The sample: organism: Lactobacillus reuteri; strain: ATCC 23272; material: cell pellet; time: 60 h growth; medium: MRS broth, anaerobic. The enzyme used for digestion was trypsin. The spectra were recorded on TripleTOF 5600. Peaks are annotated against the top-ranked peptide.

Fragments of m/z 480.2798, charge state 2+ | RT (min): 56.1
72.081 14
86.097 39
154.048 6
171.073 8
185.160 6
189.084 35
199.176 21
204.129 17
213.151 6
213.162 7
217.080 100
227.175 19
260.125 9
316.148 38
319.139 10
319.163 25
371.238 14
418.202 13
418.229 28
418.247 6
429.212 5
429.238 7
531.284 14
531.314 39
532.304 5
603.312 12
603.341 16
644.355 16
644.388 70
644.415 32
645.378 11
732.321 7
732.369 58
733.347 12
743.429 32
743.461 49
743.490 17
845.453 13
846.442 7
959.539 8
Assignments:
mz,ion
217.08,b2
644.39,y6
743.46,y7
86.10,L/I immonium
531.31,y5
316.15,b3
189.08,a2
418.23,y4
319.16,y3
199.18,internal-LI-CO
227.18,internal-LI
204.13,y2
72.08,V immonium
959.54,precursor
213.16,internal-VL
429.24,b4
185.16,internal-VL-CO
Plausible peptides:
  SEVLIVDGK [near certain, 99%]
Precursor mass error: +12.0 ppm
Protein's organism: Limosilactobacillus reuteri
Order taken from the database: S1-E2, G8-K9